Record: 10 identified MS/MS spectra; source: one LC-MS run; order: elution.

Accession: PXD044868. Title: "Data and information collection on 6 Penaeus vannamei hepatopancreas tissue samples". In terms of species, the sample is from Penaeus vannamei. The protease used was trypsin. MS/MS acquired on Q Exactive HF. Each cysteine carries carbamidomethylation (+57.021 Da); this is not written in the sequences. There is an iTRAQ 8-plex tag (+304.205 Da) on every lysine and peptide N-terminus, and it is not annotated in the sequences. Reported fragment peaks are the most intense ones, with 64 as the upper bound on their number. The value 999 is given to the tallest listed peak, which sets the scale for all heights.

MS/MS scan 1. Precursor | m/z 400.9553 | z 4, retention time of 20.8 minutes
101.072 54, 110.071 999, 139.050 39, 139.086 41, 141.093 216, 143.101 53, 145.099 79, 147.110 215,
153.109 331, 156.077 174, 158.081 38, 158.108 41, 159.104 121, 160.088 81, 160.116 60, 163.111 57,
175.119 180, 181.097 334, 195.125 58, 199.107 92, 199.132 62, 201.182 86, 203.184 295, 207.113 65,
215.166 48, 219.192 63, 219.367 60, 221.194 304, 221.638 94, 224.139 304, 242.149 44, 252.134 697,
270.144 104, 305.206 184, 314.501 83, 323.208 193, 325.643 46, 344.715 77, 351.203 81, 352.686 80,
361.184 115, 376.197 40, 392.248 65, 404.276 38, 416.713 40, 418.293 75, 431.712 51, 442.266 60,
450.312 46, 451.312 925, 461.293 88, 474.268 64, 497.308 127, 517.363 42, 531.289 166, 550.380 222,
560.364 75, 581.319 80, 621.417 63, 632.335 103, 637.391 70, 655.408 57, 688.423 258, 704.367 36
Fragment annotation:
- 175.119: y1
- 361.184: y3
- 181.097: y3²⁺
- 474.268: y4
- 531.289: y5
- 632.335: y6
- 442.266: b1
- 221.638: b1²⁺
- 704.367: b3
- 352.686: b3²⁺
- 416.713: b4²⁺
- 376.197: y7-H2O²⁺
- 101.072: immonium Q
- 110.071: immonium H
Likeliest peptide: HFDQHTGLGER (0.90)
Mods: only the fixed ones; Calculated mass: 1599.8061 Da; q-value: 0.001

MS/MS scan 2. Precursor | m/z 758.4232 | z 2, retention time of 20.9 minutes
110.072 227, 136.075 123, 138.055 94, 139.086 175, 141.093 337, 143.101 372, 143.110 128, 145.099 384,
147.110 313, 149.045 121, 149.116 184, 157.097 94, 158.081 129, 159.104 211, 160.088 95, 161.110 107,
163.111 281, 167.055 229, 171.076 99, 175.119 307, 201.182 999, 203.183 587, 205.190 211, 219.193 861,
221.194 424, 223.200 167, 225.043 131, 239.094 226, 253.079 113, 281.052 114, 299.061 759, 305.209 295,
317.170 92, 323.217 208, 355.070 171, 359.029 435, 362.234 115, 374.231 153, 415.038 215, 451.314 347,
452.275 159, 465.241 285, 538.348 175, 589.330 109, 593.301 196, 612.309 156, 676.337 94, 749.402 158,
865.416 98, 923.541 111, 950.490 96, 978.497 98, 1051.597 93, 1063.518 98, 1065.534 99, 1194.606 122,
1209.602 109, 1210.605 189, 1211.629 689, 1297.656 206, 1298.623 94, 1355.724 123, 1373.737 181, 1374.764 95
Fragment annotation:
- 451.314: y1
- 538.348: y2
- 923.541: y7
- 1051.597: y8
- 465.241: b1
- 593.301: b2
- 865.416: b6
- 978.497: b7
- 1065.534: b8
- 374.231: y5-H2O²⁺
- 676.337: b3-H2O
- 305.209: intact tag
Likeliest peptide: CQTGGGLSK (0.90)
Mods: only the fixed ones; Calculated mass: 1514.8336 Da; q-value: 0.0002

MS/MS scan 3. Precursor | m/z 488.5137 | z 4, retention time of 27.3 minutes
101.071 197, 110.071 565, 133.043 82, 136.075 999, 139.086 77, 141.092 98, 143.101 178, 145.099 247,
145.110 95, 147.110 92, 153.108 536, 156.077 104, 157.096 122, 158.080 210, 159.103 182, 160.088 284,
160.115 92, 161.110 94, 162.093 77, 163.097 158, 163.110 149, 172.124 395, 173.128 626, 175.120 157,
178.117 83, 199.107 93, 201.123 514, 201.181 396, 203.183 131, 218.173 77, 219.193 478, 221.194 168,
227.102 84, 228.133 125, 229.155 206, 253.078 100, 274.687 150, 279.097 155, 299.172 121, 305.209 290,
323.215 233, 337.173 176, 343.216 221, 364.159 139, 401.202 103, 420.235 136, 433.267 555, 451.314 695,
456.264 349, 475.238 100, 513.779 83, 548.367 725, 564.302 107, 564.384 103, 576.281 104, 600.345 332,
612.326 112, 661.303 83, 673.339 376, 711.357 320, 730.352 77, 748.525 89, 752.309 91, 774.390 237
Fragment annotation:
- 451.314: y1
- 548.367: y2
- 274.687: y2²⁺
- 343.216: y3²⁺
- 456.264: y5²⁺
- 513.779: y6²⁺
- 564.302: y7²⁺
- 433.267: b1
- 711.357: b3
- 612.326: y8-NH3²⁺
- 364.159: int. PEH
- 101.071: immonium Q
- 110.071: immonium H
- 136.075: immonium Y
- 305.209: intact tag
Likeliest peptide: QYDITDPEHPK (0.99)
Mods: only the fixed ones; Calculated mass: 1950.0308 Da; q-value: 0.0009

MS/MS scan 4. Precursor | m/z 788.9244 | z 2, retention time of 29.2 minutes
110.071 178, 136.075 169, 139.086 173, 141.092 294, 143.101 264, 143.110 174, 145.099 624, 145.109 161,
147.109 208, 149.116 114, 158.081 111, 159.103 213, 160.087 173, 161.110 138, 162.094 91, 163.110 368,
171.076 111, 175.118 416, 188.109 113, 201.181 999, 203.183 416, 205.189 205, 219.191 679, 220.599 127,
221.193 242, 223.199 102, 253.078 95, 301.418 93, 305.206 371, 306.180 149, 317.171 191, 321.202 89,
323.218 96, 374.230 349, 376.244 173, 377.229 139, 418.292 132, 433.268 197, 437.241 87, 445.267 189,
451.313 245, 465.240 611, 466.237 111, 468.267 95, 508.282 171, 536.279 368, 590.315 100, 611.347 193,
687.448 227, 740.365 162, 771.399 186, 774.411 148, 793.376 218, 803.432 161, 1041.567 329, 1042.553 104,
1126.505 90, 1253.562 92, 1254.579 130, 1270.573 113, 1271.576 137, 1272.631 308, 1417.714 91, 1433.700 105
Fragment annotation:
- 451.313: y1
- 611.347: y2
- 774.411: y3
- 1041.567: y6
- 465.240: b1
- 536.279: b2
- 803.432: b5
- 437.241: a1
- 508.282: a2
- 136.075: immonium Y
Likeliest peptide: CAPGLYCK (0.95)
Mods: only the fixed ones; Calculated mass: 1575.8363 Da; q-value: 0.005; From protein: Single IB domain protein (B6S691); Protein positions: 68-75; Organism: Penaeus vannamei

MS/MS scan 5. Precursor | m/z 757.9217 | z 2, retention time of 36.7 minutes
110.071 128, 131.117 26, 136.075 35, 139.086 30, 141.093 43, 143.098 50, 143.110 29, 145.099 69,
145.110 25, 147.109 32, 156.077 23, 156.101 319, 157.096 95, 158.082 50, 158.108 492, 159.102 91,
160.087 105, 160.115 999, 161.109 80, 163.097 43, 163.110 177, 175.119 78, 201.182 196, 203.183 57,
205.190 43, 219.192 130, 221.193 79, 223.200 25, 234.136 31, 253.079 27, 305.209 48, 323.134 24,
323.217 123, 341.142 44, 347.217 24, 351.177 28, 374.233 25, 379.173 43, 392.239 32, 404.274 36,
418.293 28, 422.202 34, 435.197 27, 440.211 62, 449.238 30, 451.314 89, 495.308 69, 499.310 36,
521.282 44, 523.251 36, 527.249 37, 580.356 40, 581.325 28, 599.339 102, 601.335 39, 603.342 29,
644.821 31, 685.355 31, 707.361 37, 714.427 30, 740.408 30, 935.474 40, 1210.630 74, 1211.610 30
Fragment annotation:
- 451.314: y1
- 580.356: y2
- 392.239: b1
- 521.282: b2
- 707.361: b3
- 935.474: b5
- 305.209: intact tag
Likeliest peptide: SEWLDEK (0.90)
Mods: only the fixed ones; Calculated mass: 1513.8238 Da; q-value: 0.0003; From protein: glutathione transferase (C7M84_021515, A0A3R7PVQ7); Protein positions: 44-50; Organism: Penaeus vannamei

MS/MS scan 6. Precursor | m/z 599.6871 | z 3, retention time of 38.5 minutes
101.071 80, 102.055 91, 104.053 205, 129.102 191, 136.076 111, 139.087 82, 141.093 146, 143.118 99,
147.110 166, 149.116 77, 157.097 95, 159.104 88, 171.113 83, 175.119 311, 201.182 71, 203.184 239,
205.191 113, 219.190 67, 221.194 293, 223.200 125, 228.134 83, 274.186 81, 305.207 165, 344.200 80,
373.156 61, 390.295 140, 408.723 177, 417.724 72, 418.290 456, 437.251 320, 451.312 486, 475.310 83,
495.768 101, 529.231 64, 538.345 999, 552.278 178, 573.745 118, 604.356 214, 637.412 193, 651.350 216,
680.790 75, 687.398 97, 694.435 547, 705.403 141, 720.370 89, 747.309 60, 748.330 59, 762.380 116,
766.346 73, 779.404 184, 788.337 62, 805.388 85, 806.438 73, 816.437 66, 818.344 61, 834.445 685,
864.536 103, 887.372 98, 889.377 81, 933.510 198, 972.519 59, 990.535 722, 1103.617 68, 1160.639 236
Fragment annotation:
- 451.312: y1
- 538.345: y2
- 637.412: y3
- 694.435: y4
- 864.536: y6
- 418.290: b1
- 475.310: b2
- 604.356: b3
- 705.403: b4
- 834.445: b5
- 933.510: b6
- 990.535: b7
- 1103.617: b8
- 1160.639: b9
- 687.398: b4-H2O
- 816.437: b5-H2O
- 972.519: b7-H2O
- 390.295: a1
- 129.102: int. VG-CO
- 143.118: int. GL-CO
- 157.097: int. VG
- 171.113: int. GL
- 228.134: int. GLG
- 102.055: immonium E
- 305.207: intact tag
Likeliest peptide: LGETEVGLGVSK (0.99)
Mods: only the fixed ones; Calculated mass: 1796.0505 Da; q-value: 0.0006; From protein: Uncharacterized protein (C7M84_024389, A0A3R7MPE8); Protein positions: 149-160; Organism: Penaeus vannamei

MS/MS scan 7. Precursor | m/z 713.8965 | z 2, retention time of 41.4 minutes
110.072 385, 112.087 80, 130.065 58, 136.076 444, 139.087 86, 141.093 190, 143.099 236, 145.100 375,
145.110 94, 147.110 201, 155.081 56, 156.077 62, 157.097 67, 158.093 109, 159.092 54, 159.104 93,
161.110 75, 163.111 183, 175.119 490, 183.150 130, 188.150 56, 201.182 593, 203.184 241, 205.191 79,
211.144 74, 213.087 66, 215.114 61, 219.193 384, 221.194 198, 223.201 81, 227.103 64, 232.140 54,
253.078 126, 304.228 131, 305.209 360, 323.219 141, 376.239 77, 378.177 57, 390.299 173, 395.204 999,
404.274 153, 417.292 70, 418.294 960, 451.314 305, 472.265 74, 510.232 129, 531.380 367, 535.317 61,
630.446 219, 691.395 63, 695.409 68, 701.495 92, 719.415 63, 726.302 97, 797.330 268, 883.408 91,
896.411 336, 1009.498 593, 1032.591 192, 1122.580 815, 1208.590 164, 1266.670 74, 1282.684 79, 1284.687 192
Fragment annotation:
- 175.119: y1
- 232.140: y2
- 395.204: y3
- 510.232: y4
- 726.302: y6
- 797.330: y7
- 896.411: y8
- 1009.498: y9
- 418.294: b1
- 531.380: b2
- 630.446: b3
- 701.495: b4
- 1032.591: b7
- 158.093: y1-NH3
- 215.114: y2-NH3
- 378.177: y3-NH3
- 390.299: a1
- 112.087: immonium R-NH3
- 136.076: immonium Y
Likeliest peptide: LLVASEDYGR (0.99)
Mods: only the fixed ones; Calculated mass: 1425.7770 Da; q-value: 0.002; From protein: Spectrin alpha chain (C7M84_018870, A0A3R7LUE4); Protein positions: 1733-1742; Organism: Penaeus vannamei

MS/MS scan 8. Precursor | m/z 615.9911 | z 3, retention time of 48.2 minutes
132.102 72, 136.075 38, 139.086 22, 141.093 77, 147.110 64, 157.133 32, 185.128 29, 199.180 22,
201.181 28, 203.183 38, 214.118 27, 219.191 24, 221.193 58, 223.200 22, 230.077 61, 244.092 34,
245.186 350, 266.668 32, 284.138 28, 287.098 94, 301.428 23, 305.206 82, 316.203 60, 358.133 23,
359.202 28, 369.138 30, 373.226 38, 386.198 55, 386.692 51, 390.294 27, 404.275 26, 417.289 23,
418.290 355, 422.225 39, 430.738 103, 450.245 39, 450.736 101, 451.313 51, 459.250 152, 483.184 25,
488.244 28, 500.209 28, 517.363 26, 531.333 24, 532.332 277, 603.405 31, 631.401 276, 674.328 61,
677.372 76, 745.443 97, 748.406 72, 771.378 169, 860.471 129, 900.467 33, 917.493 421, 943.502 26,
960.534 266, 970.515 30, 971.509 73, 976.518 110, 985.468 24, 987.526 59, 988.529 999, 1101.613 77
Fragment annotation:
- 359.202: y3
- 488.244: y4
- 674.328: y5
- 771.378: y6
- 386.198: y6²⁺
- 985.468: y8
- 418.290: b1
- 677.372: b4
- 748.406: b5
- 976.518: b7
- 390.294: a1
Likeliest peptide: IGSDALDVPWESPR (0.99)
Mods: only the fixed ones; Calculated mass: 1844.9575 Da; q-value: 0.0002; From protein: Peptidase M60 domain-containing protein (C7M84_018877, A0A423SGE8); Protein positions: 227-240; Organism: Penaeus vannamei

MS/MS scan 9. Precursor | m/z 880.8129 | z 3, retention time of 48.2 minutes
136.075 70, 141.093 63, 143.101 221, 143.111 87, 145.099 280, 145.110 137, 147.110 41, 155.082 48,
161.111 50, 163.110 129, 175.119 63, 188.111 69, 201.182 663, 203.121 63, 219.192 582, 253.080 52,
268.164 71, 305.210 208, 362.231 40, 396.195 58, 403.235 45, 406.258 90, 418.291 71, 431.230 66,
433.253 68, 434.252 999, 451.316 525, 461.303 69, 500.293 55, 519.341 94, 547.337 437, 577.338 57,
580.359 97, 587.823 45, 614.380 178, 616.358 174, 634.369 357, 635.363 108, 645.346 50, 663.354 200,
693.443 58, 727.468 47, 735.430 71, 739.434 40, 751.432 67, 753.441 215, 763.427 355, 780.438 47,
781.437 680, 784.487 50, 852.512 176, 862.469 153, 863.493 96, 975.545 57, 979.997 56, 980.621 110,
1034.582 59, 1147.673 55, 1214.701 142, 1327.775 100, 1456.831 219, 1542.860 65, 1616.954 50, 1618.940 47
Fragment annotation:
- 451.316: y1
- 580.359: y2
- 693.443: y3
- 362.231: b1
- 461.303: b2
- 862.469: b6
- 975.545: b7
- 305.210: intact tag
Likeliest peptide: GVSEGQLQASDISEELLEK (0.90)
Mods: only the fixed ones; Calculated mass: 2639.4115 Da; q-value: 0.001; From protein: Alkyl transferase (C7M84_024165, A0A423U1V6); Protein positions: 172-190; Organism: Penaeus vannamei
Another precursor seems to contribute: EISFVPGLYK, 2+, precursor 881.02. Ions: b2 547.337, y2 614.380, b3 634.369, y3 727.468, b4 781.437, y4 784.487, b7 1034.582, y8 1214.701

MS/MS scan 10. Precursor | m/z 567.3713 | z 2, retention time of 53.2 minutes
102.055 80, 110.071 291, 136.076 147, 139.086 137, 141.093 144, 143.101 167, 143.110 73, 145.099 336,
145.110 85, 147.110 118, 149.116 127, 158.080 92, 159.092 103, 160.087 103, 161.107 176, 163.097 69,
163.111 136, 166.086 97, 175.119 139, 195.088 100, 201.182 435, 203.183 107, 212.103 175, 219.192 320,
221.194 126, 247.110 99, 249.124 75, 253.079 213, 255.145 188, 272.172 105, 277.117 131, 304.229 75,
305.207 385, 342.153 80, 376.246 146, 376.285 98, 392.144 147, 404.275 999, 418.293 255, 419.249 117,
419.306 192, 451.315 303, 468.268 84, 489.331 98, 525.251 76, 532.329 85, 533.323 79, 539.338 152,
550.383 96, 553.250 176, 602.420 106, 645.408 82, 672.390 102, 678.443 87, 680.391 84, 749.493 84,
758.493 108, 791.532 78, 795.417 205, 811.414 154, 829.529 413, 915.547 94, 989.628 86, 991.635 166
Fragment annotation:
- 175.119: y1
- 272.172: y2
- 532.329: y4
- 645.408: y5
- 758.493: y6
- 376.246: b1
- 489.331: b2
- 602.420: b3
- 749.493: b4
- 255.145: y2-NH3
Likeliest peptide: ALLFLPR (0.90)
Mods: only the fixed ones; Calculated mass: 1132.7275 Da; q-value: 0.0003